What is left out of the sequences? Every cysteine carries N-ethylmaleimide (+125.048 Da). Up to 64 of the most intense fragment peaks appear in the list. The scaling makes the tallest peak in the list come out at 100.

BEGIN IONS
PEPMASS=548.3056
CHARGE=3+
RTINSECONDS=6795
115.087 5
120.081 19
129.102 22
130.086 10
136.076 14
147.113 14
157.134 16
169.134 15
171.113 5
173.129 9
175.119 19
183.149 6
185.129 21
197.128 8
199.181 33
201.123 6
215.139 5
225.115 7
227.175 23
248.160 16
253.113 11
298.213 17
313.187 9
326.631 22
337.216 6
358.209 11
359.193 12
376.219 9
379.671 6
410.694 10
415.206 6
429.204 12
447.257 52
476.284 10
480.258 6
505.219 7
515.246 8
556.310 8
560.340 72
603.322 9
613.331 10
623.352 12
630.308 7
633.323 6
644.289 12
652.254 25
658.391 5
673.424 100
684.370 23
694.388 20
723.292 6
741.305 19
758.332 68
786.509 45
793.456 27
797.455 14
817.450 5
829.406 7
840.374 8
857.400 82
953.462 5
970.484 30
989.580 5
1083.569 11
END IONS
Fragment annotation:
- y1 +K, 147.113
- y2 +T, 248.160
- y3 +Q, 376.219
- y4 +A, 447.257
- y5 +L, 560.340
- y6 +L, 673.424
- y6++, 337.216
- y7 +L, 786.509
- b4, 515.246
- b5 +E, 644.289
- b6 +N, 758.332
- b6++, 379.671
- b7 +V, 857.400
- b7++, 429.204
- b8 +L, 970.484
- b9 +L, 1083.569
- y1-H2O, 129.102
- y1-NH3, 130.086
- y3-NH3, 359.193
- b2-H2O++, 120.081
- b6-NH3, 741.305
- b7-NH3, 840.374
- b8-NH3, 953.462
- a3, 358.209
- a7, 829.406
- int LA-CO, 157.134
- int LA, 185.129
- int LL-CO, 199.181
- int LL, 227.175
- int LLA, 298.213
- int LAQ, 313.187
Proposed peptide: KQEEENVLLLAQTK - 99%
Calculated monoisotopic mass: 1641.8938 Da
Mass error: +0.7 ppm
Matched intensity: 69%
Cleavages seen: 10 of 13
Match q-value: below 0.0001
Taxon: Drosophila melanogaster

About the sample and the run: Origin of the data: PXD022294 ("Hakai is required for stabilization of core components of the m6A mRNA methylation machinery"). Organism: Drosophila melanogaster. The sample: strain: S2R+; material: cells; genotype: control knockdown (lacZ dsRNA). Cleaved with trypsin. Acquired on Q Exactive Plus with HCD.